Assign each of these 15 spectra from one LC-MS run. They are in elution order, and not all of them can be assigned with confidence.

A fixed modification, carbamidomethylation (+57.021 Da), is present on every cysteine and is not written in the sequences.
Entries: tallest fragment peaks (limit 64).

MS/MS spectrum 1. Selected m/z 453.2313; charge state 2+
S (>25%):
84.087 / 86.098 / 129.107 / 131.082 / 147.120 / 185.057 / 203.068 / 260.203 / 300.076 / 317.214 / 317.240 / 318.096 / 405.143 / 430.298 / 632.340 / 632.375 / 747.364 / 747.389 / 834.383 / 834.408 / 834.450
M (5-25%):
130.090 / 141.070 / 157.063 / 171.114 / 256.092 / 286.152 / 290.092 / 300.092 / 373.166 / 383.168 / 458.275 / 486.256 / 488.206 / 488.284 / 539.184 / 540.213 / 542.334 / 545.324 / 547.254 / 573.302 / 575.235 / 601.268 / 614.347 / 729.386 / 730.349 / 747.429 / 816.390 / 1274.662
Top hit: ASDSDIGLK (very strong, 99%)
Identified fragments:
317.214  y3 +GLK
430.298  y4 +I
545.324  y5 +D
747.389  y7 +DS
834.408  y8 +S
614.347  y6-H2O
729.386  y7-H2O
730.349  y7-NH3
816.390  y8-H2O
256.092  b3-H2O
131.082  a2
373.166  int. SDIG
86.098  Imm-L/I

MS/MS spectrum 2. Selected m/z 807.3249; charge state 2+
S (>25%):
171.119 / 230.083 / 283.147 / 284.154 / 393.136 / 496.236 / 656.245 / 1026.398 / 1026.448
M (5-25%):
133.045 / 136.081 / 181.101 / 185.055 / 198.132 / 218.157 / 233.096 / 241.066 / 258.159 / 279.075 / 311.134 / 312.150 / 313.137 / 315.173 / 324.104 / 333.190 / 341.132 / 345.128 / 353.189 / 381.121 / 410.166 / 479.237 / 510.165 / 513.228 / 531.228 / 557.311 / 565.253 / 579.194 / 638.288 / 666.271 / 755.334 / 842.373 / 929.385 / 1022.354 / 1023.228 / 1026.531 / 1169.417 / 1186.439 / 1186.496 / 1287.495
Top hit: DNPTCPSSVCYGEK (strong, 90%)
Identified fragments:
496.236  y4
755.334  y6 +VC
842.373  y7 +S
1026.448  y9 +PS
410.166  b4-H2O
381.121  int. CYG
510.165  int. CYGE

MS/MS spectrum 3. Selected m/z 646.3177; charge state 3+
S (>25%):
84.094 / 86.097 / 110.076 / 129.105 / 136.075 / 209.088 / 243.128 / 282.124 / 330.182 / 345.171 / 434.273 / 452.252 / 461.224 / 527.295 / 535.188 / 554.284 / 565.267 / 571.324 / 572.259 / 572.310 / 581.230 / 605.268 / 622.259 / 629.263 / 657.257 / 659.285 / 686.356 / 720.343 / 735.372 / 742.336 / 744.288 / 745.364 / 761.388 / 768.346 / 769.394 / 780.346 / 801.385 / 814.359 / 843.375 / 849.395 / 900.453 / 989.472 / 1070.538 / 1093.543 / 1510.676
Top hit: NKSEIYNVGYNQGHSVK (strong, 90%)
Identified fragments:
527.295  y5
769.394  y7 +NQ
989.472  y9 +GY
330.182  b3 +NKS
572.310  b5 +EI
735.372  b6 +Y
849.395  b7 +N
1070.538  y10-H2O
554.284  b5-H2O
86.097  Imm-L/I
136.075  Imm-Y

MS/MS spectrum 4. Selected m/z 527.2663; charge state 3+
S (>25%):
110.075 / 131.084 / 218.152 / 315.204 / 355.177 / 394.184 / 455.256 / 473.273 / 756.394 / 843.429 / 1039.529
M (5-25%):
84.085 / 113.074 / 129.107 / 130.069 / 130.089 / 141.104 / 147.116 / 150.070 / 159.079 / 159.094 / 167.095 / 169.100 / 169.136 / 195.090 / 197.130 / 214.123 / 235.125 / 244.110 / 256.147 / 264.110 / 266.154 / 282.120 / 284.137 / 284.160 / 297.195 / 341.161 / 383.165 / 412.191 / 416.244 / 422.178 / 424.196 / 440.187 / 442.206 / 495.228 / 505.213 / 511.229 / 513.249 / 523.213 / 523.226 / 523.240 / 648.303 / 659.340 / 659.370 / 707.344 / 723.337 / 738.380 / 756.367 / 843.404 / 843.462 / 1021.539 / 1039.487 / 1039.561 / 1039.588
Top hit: TGTSGHPVSPWGTPAK (very strong, 99%)
Identified fragments:
147.116  y1 +K
218.152  y2 +A
315.204  y3 +P
416.244  y4 +T
473.273  y5 +G
659.340  y6 +W
756.394  y7 +P
843.429  y8 +S
1039.561  y10 +PV
159.079  b2 +TG
297.195  y3-H2O
455.256  y5-H2O
738.380  y7-H2O
1021.539  y10-H2O
523.226  b6-H2O
264.110  int. SGH-H2O
282.120  int. SGH
284.160  int. PVS
341.161  int. PWG
159.094  Imm-W

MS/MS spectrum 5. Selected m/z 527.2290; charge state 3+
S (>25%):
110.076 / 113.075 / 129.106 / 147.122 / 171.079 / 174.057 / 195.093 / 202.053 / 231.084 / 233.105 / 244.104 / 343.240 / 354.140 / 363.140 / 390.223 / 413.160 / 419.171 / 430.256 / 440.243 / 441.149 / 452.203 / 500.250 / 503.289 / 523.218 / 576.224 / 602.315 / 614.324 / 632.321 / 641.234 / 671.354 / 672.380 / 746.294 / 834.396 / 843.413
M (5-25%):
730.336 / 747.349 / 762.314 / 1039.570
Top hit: DMGHYAASDEINEK (strong, 90%)
Identified fragments:
503.289  y4
632.321  y5 +E
747.349  y6 +D
834.396  y7 +S
441.149  b4
746.294  b7 +YAA
614.324  y5-H2O
730.336  y6-NH3
413.160  a4

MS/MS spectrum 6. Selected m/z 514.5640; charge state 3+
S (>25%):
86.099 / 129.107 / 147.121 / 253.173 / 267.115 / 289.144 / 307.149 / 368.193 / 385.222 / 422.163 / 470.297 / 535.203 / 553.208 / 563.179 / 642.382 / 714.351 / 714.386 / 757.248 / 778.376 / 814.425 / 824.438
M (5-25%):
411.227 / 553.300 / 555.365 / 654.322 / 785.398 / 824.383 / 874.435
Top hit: LRDLTDAGM[Oxidation]MDCK (moderate, 80%); or LRDLTDAGMM[Oxidation]DCK (very weak, 10%)
Positional isomers that this scan does not fully resolve.
Identified fragments, taking the likeliest candidate:
307.149  y2 +CK
422.163  y3 +D
553.208  y4 +M
385.222  b3 +LRD
714.386  b6 +LTD
535.203  y4-H2O
368.193  b3-NH3
824.438  b8-H2O
86.099  Imm-L/I

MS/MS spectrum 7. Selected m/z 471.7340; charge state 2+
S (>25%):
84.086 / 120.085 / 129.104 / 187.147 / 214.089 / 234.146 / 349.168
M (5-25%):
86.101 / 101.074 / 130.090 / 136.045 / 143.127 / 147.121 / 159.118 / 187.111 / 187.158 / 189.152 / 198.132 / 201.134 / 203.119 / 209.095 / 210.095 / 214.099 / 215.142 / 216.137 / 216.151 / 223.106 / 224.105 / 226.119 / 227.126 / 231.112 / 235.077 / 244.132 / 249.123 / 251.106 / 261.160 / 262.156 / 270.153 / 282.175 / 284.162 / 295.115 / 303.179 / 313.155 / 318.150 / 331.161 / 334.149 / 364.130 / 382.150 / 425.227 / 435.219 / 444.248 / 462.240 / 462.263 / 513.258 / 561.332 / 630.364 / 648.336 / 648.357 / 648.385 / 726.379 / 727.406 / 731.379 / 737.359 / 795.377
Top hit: FM[Oxidation]SVLDSK (very strong, 99%)
Identified fragments:
234.146  y2 +SK
349.168  y3 +D
462.263  y4 +L
561.332  y5 +V
648.357  y6 +S
795.377  y7 +M[Oxidation]
295.115  b2 +FM[Oxidation]
382.150  b3 +S
129.104  y1-H2O
216.137  y2-H2O
331.161  y3-H2O
444.248  y4-H2O
630.364  y6-H2O
318.150  b3-CH4SO
364.130  b3-H2O
334.149  int. M[Oxidation]SV

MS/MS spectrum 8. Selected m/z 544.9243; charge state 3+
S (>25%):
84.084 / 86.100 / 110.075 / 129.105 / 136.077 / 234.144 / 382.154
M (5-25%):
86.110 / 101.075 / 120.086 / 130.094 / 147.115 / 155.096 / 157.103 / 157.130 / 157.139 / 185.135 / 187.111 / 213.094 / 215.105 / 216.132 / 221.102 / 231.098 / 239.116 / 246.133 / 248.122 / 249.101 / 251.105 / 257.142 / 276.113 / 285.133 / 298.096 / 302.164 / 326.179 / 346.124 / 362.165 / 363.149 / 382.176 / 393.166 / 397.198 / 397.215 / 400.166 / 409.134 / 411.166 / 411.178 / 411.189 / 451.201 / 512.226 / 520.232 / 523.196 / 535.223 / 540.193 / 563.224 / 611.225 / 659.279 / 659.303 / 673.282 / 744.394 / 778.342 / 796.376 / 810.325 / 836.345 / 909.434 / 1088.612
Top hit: LANQHCIHFDYSK (very strong, 99%)
Identified fragments:
147.115  y1 +K
234.144  y2 +S
397.215  y3 +Y
512.226  y4 +D
659.303  y5 +F
796.376  y6 +H
909.434  y7 +I
216.132  y2-H2O
778.342  y6-H2O
659.279  y10-NH3^2
136.077  Imm-Y

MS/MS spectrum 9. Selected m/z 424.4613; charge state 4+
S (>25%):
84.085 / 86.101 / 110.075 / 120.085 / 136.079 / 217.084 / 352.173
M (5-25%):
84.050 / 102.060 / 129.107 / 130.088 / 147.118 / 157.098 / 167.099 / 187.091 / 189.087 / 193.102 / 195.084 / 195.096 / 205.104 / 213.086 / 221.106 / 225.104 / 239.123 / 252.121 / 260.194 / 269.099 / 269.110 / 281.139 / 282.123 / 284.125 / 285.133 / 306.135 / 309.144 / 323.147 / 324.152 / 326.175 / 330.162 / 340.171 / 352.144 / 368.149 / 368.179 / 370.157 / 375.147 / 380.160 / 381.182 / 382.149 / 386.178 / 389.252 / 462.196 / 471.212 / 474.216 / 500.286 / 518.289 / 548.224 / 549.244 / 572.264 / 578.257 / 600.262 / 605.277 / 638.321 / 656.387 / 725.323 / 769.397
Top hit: SEIYNVGYNQGHSVK (strong, 90%)
Identified fragments:
769.397  y7
217.084  b2 +SE
330.162  b3 +I
725.323  b13^2
130.088  y1-NH3
638.321  y6-NH3
189.087  a2
136.079  Imm-Y

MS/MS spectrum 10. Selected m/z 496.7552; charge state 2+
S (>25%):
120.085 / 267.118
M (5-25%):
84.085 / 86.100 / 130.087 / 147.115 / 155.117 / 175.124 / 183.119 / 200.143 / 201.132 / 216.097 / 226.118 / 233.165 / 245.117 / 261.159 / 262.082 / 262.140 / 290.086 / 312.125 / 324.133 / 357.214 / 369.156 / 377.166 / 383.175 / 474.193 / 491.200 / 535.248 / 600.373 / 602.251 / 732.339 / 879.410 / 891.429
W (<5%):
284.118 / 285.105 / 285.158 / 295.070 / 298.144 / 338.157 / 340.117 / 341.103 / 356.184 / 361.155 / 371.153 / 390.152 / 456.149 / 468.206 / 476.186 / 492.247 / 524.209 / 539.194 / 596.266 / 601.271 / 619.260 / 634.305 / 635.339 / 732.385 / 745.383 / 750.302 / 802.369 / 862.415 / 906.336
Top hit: LFLQNDDK (very strong, 99%)
Identified fragments:
147.115  y1 +K
262.140  y2 +D
377.166  y3 +D
491.200  y4 +N
619.260  y5 +Q
732.339  y6 +L
879.410  y7 +F
261.159  b2 +LF
130.087  y1-NH3
245.117  y2-NH3
602.251  y5-NH3
233.165  a2

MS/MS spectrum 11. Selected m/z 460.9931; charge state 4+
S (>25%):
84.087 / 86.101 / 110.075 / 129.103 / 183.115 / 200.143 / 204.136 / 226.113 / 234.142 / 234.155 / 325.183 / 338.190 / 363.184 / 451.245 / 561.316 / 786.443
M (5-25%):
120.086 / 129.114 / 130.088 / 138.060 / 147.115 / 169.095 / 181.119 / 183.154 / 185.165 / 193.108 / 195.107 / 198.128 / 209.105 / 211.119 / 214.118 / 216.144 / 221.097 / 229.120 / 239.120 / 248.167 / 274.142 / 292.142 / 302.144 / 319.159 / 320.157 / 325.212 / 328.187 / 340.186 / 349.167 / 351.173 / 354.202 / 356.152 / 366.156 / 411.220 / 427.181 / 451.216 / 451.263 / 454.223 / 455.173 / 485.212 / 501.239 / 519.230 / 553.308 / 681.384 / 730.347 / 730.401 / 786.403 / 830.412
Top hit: NIAMHAAAM[Oxidation]KPQVLDSK (weak, 45%); or NIAM[Oxidation]HAAAMKPQVLDSK (weak, 40%)
Positional isomers that this scan does not fully resolve.
Identified fragments, taking the likeliest candidate:
234.142  y2 +SK
349.167  y3 +D
561.316  y5 +VL

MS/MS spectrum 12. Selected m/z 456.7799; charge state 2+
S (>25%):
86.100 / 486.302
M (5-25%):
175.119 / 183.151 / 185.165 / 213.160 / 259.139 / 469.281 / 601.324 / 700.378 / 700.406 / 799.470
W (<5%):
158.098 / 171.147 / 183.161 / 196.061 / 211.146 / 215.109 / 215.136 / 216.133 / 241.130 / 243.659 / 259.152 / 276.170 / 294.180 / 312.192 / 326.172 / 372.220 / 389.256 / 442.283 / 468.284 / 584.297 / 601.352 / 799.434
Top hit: IVVDPITR (very strong, 99%)
Identified fragments:
175.119  y1 +R
276.170  y2 +T
389.256  y3 +I
486.302  y4 +P
243.659  y4^2
601.324  y5 +D
700.406  y6 +V
799.470  y7 +V
213.160  b2 +IV
259.139  y2-NH3
372.220  y3-NH3
468.284  y4-H2O
469.281  y4-NH3
584.297  y5-NH3
185.165  a2
183.151  int. PI-CO
211.146  int. PI
294.180  int. PIT-H2O
312.192  int. PIT
326.172  int. DPI

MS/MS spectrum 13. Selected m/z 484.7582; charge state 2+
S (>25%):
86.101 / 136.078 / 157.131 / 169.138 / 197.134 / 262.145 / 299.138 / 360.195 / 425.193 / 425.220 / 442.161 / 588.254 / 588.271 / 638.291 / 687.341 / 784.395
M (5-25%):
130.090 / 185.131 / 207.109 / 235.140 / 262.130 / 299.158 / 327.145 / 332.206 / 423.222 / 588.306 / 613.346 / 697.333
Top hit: ALPVYYDK (very strong, 99%)
Identified fragments:
262.145  y2 +DK
588.271  y4 +YY
687.341  y5 +V
784.395  y6 +P
185.131  b2 +AL
130.090  y1-NH3
360.195  int. PVY
638.291  int. PVYYD
136.078  Imm-Y

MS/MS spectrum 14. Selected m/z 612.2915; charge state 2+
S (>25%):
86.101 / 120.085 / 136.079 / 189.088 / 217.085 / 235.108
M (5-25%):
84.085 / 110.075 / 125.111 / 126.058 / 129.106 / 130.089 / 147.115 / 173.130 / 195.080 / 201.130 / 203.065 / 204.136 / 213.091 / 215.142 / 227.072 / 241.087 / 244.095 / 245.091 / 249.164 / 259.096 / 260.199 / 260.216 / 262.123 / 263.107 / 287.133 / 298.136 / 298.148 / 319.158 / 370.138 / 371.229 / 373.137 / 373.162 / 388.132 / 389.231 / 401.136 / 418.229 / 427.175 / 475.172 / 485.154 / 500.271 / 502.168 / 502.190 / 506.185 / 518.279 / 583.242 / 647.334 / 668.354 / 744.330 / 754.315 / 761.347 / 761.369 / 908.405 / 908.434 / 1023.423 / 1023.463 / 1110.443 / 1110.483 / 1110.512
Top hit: LSDFNEEELK (very strong, 99%)
Identified fragments:
147.115  y1 +K
260.199  y2 +L
518.279  y4 +EE
647.334  y5 +E
761.369  y6 +N
908.434  y7 +F
1023.463  y8 +D
1110.483  y9 +S
371.229  y3-H2O
500.271  y4-H2O
744.330  y6-NH3
298.136  b3-H2O
173.130  a2
373.137  int. NEE
388.132  int. EEE
506.185  int. DFNE

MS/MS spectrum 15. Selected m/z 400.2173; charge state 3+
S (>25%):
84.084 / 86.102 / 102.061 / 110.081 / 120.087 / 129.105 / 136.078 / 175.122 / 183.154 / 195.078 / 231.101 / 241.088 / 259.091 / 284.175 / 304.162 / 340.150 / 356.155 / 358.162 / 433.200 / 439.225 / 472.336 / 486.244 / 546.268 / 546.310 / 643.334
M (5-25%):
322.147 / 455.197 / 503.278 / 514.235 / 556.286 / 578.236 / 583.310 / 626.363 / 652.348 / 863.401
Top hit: EEVVVPIEER (very strong, 99%)
Identified fragments:
175.122  y1 +R
304.162  y2 +E
433.200  y3 +E
643.334  y5 +PI
259.091  b2 +EE
358.162  b3 +V
340.150  b3-H2O
439.225  b4-H2O
231.101  a2

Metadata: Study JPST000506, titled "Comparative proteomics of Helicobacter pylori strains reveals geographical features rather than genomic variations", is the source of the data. The sample: organism: Helicobacter pylori. The proteins had been digested by trypsin.